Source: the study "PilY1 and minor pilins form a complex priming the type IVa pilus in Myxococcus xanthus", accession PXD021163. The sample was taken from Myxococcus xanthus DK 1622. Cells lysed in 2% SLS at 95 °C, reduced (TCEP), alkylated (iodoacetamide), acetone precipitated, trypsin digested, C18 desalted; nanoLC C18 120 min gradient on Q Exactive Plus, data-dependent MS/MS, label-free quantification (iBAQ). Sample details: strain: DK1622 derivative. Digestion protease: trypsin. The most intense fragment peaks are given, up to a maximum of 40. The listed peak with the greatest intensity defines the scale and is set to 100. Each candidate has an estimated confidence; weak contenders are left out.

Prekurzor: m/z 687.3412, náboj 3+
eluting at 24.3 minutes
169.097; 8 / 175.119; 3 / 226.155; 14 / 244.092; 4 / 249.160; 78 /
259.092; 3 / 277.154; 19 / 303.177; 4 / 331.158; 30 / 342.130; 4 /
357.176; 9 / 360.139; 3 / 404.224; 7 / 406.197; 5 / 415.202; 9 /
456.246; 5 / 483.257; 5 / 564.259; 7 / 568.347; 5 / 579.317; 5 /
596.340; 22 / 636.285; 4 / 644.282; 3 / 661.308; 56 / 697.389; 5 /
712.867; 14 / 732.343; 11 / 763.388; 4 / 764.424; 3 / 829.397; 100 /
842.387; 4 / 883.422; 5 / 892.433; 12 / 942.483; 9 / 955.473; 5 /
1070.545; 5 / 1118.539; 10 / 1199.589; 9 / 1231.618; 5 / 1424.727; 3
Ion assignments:
829.397  y8
249.160  a2
661.308  y6
331.158  y6(2+)
596.340  PKEQL internal
277.154  b2
712.867  y13(2+)
226.155  PK internal
892.433  y16(2+)
732.343  y7
1118.539  b9
415.202  y8(2+)
942.483  y9
1199.589  y11
169.097  PA internal
564.259  y5
404.224  y4
883.422  y16-H2O(2+)
456.246  ETPK internal
1231.618  b10
483.257  PKEQ internal
406.197  b3
1070.545  y10
763.388  y14(2+)
342.130  EET-H2O internal
636.285  b5
303.177  y3
1424.727  y13
360.139  EET internal
175.119  y1
644.282  y6-NH3
259.092  EE internal
First choice: YIEETPKEQLPAPC(cam)TGAR
Posterior probability: 0.99
Mass error: -1.3 ppm
Cleavages seen: 14 of 17
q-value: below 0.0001
Observed mass: 2059.002 Da